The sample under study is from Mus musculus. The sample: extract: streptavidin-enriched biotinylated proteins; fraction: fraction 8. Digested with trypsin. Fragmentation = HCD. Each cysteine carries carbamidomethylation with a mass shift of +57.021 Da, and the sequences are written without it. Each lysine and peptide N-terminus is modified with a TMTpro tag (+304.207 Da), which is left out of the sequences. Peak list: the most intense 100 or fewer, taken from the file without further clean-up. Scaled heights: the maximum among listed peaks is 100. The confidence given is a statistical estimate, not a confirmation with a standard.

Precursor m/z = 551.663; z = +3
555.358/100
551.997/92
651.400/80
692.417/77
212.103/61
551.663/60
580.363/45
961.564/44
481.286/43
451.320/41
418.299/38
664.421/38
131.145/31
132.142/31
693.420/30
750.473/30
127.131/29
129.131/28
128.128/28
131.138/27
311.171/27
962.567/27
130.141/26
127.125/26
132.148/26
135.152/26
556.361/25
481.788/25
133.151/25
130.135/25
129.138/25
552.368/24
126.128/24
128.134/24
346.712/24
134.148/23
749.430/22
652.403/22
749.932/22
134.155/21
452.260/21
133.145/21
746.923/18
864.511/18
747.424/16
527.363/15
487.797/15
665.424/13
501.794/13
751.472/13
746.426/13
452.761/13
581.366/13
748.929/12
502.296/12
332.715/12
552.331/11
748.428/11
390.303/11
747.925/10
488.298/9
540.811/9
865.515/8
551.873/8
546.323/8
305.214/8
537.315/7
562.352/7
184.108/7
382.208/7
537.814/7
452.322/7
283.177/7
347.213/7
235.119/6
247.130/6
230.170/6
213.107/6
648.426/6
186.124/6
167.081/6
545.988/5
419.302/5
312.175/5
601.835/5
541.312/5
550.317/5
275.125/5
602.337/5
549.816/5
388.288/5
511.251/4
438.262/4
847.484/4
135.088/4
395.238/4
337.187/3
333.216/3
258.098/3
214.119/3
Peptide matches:
1) IHHPNVAEK - confident, 99%
Formula: C62[13C]14H123N17[15N]4O19; Theoretical neutral mass: 1651.9655 Da; Backbone bonds with an ion: 8 of 8; Observed mass: 1651.967 Da; Cleavage: one end was not made by the enzyme
Fragment annotation:
  126.128 reporter ion
  127.125 reporter ion
  127.131 reporter ion
  128.128 reporter ion
  128.134 reporter ion
  129.131 reporter ion
  129.138 reporter ion
  130.135 reporter ion
  130.141 reporter ion
  131.138 reporter ion
  131.145 reporter ion
  132.142 reporter ion
  132.148 reporter ion
  133.145 reporter ion
  133.151 reporter ion
  134.148 reporter ion
  134.155 reporter ion
  135.152 reporter ion
  184.108 internal-PN-CO
  186.124 internal-NV-CO
  212.103 internal-PN
  213.107 internal-PN isotope
  214.119 internal-NV
  235.119 internal-HP
  247.130 internal-HH-CO
  275.125 internal-HH
  305.214 whole tag
  311.171 internal-PNV
  312.175 internal-PNV isotope
  346.712 b(3)^2+
  347.213 b(3)^2+ isotope
  382.208 internal-PNVA
  390.303 a(1)
  395.238 b(4)^2+
  418.299 b(1)
  419.302 b(1) isotope
  451.320 y(1)
  452.260 b(5)^2+
  452.322 y(1) isotope
  452.761 b(5)^2+ isotope
  481.286 y(6)^2+
  481.788 y(6)^2+ isotope
  501.794 b(6)^2+
  502.296 b(6)^2+ isotope
  511.251 internal-PNVAE
  527.363 a(2)
  537.315 b(7)^2+
  537.814 b(7)^2+ isotope
  540.811 y(7)-H2O^2+
  541.312 y(7)-H2O^2+ isotope
  545.988 precursor-NH3^3+
  546.323 precursor-NH3^3+ isotope
  549.816 y(7)^2+
  550.317 y(7)^2+ isotope
  551.663 precursor^3+
  551.997 precursor^3+ isotope
  552.331 precursor^3+ 2nd isotope
  555.358 b(2)
  556.361 b(2) isotope
  562.352 y(2)-H2O
  580.363 y(2)
  581.366 y(2) isotope
  601.835 b(8)^2+
  602.337 b(8)^2+ isotope
  651.400 y(3)
  652.403 y(3) isotope
  664.421 a(3)
  665.424 a(3) isotope
  692.417 b(3)
  693.420 b(3) isotope
  750.473 y(4)
  751.472 y(4) isotope
  847.484 y(5)-NH3
  864.511 y(5)
  865.515 y(5) isotope
  961.564 y(6)
  962.567 y(6) isotope